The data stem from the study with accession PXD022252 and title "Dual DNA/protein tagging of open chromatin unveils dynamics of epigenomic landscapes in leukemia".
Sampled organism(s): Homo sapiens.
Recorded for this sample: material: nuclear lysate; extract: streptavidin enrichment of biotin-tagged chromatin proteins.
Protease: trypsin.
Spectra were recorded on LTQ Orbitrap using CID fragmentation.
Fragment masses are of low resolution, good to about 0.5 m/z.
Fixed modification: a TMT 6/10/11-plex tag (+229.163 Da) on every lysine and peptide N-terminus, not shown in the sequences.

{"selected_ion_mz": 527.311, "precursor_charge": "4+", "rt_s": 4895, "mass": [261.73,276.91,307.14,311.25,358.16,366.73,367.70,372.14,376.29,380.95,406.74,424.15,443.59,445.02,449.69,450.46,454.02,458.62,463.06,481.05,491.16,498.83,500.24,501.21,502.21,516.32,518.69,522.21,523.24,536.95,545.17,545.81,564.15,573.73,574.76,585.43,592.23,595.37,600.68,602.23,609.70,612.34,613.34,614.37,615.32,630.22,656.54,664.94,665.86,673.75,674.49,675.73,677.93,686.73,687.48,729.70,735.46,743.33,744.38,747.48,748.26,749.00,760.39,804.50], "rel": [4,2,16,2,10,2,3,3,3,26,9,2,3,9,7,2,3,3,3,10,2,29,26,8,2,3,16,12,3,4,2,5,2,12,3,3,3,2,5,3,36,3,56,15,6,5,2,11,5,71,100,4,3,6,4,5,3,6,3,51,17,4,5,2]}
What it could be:
1. GVNLFEQEIILVPIHR [99%]
Formula: C95[13C]4H161N24[15N]O25
Theoretical neutral mass: 2105.2200 Da
Bonds covered: 6 of 15
Source protein: Sentrin-specific protease 2 (SENP2, Q9HC62)
Protein positions: 460-475
Taxon: Homo sapiens
Residues the ladder does not order: G1-N3, Q7-E8, I9-V12, P13-R16
Fragment annotation: 673.75 is y11++, 613.34 is b4, 747.48 is y12++, 609.70 is y10++, 498.83 is y12+++, 380.95 is b5++, 500.24 is b3, 307.14 is b4++, 614.37 is b4 isotope, 522.21 is y4, 573.73 is b8++, 664.94 is y11-H2O++, 358.16 is a2 or y9-H2O+++, 481.05 is y8++, 406.74 is y10+++, 501.21 is b3 isotope, 760.39 is b5, 523.24 is y4 isotope